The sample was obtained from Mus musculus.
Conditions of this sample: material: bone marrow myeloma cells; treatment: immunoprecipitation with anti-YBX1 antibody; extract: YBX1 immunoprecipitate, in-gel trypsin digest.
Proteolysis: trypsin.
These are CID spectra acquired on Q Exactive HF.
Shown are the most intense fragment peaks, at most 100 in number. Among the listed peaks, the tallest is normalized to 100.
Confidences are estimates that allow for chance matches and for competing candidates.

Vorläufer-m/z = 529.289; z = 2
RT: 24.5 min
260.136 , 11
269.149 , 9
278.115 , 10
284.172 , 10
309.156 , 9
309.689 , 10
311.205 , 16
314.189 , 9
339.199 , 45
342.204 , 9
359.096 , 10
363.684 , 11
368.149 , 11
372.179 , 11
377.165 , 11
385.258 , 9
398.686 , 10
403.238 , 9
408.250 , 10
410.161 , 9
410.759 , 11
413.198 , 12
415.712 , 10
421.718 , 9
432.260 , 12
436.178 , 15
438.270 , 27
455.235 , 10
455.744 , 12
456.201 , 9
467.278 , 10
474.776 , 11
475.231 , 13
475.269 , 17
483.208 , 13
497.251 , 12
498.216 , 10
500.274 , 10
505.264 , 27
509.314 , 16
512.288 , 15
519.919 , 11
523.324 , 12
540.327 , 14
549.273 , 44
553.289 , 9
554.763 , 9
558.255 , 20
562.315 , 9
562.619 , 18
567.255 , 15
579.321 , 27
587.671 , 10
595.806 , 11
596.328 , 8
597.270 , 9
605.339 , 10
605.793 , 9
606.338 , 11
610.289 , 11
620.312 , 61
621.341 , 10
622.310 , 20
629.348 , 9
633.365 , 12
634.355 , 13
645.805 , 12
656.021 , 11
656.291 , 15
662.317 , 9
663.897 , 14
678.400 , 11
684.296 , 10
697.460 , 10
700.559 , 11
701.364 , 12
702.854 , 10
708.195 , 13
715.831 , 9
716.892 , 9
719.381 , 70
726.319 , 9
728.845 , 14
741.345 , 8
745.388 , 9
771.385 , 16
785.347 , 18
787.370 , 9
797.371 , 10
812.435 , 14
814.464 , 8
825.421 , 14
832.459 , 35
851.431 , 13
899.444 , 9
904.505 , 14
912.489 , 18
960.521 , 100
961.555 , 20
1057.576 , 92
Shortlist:
#1 PGALVALC(+57.02)EK [firm, 99%]
Modifications: carbamidomethylation on C8
Molecular formula: C46H80N12O14S
Monoisotopic mass: 1056.5638 Da
Share of listed intensity explained: 33%
Bond coverage: 6 of 9
Organism: Mus musculus
Precursor neutral mass: 1056.563 Da
Peak annotations: y9 960.521 | p 1057.576 | y6 719.381 | y5 620.312 | b4 339.199 | y4 549.273 | y7 832.459 | b5 438.270 | b6 509.314 | y3 436.178 | y6-H2O 701.364 | y7-H2O 814.464